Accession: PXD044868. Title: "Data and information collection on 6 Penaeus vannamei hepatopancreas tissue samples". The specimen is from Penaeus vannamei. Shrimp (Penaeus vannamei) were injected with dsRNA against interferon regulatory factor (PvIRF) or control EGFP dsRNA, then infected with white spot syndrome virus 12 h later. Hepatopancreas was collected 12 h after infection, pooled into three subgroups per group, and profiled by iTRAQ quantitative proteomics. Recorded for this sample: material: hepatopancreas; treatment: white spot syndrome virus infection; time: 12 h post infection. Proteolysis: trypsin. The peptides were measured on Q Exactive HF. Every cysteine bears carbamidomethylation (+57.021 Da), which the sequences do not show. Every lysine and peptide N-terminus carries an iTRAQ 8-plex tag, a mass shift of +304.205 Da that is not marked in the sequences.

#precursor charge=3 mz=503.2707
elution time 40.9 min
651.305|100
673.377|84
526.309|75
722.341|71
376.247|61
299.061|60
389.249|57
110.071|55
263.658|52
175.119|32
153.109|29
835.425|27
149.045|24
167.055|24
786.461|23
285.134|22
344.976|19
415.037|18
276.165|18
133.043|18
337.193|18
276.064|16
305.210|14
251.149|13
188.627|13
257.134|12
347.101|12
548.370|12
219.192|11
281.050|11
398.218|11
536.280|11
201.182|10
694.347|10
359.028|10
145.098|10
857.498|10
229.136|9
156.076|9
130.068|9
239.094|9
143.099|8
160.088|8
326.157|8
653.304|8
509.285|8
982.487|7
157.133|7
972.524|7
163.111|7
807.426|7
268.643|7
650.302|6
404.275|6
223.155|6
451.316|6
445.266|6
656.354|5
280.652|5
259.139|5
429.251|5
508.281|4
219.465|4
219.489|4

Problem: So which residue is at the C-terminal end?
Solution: R = arginine.

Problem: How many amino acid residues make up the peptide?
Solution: Residues: 10.

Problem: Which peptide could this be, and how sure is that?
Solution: ACDALFHLTR
Assignment confidence: very high

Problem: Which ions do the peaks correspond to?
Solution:
* 110.071 = imm(H)
* 133.043 = imm(C(cam))
* 175.119 = y1
* 223.155 = internal HL-CO
* 251.149 = internal HL
* 259.139 = y2-NH3
* 263.658 = y4++
* 276.064 = internal CD
* 276.165 = y2
* 285.134 = internal FH
* 305.210 = cleaved tag
* 337.193 = y5++
* 347.101 = internal CDA
* 376.247 = b1
* 389.249 = y3
* 398.218 = internal LFH
* 429.251 = y7++
* 508.281 = a2
* 509.285 = y4-NH3
* 526.309 = y4
* 536.280 = b2
* 651.305 = b3
* 656.354 = y5-NH3
* 673.377 = y5
* 694.347 = a4
* 722.341 = b4
* 786.461 = y6
* 807.426 = a5
* 835.425 = b5
* 857.498 = y7
* 972.524 = y8
* 982.487 = b6

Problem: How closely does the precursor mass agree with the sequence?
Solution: Calculated m/z 503.2713 implies an error of -1.1 ppm.

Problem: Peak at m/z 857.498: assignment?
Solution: The ion y7 accounts for m/z 857.498: the last 7 residues (ALFHLTR), charge 1+.

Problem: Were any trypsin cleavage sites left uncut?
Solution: None.

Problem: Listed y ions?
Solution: y1, y2, y3, y4, y5, y6, y7 and y8.